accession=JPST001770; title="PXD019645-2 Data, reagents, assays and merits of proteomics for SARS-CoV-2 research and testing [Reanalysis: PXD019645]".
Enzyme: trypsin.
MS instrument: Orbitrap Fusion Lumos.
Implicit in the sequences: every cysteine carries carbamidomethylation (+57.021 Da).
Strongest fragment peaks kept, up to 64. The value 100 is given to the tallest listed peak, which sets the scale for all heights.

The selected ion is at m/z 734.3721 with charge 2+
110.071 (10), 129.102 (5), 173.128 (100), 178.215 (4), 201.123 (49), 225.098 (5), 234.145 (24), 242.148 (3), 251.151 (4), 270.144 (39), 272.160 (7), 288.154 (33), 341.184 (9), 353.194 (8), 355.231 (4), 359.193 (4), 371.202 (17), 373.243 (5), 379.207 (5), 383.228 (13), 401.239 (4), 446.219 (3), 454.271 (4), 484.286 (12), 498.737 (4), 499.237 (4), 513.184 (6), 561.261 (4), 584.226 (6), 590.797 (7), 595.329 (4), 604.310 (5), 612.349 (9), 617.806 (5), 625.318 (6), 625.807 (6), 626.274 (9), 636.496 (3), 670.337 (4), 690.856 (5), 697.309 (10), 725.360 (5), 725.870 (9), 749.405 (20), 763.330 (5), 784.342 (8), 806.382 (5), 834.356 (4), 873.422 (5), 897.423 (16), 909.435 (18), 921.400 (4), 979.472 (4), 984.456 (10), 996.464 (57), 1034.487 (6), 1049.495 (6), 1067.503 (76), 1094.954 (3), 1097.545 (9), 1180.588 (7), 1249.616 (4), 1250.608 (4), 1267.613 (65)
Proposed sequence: SISLASCHQLHSK
Reliability: very high
Formula: C61H102N20O20S
Calculated mass: 1466.7300 Da
Precursor mass error: -0.2 ppm
Matched intensity: 83%
Backbone bonds with an ion: 11 of 12
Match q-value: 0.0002
Fragment assignments:
110.071 10 immonium H
129.102 5 y1-H2O
173.128 100 a2
178.215 4 n/a
201.123 49 b2
225.098 5 internal-HS
234.145 24 y2
242.148 3 internal-QL
251.151 4 internal-LH
270.144 39 b3-H2O
272.160 7 internal-SLA
288.154 33 b3
341.184 9 n/a
353.194 8 y3-H2O
355.231 4 n/a
359.193 4 internal-SLAS
371.202 17 y3
373.243 5 a4
379.207 5 internal-HQL
383.228 13 b4-H2O
401.239 4 b4
446.219 3 y7-H2O++
454.271 4 b5-H2O
484.286 12 y4
498.737 4 y8++
499.237 4 y8++ iso1
513.184 6 internal-SCHQ
561.261 4 n/a
584.226 6 n/a
590.797 7 y10++
595.329 4 n/a
604.310 5 n/a
612.349 9 y5
617.806 5 b11++
625.318 6 n/a
625.807 6 y11-NH3++
626.274 9 n/a
636.496 3 n/a
670.337 4 n/a
690.856 5 y12++
697.309 10 n/a
725.360 5 prec-H2O++
725.870 9 n/a
749.405 20 y6
763.330 5 n/a
784.342 8 n/a
806.382 5 n/a
834.356 4 n/a
873.422 5 n/a
897.423 16 n/a
909.435 18 y7
921.400 4 n/a
979.472 4 n/a
984.456 10 b9
996.464 57 y8
1034.487 6 n/a
1049.495 6 y9-H2O
1067.503 76 y9
1094.954 3 n/a
1097.545 9 b10
1180.588 7 y10
1249.616 4 y11-H2O
1250.608 4 y11-NH3
1267.613 65 y11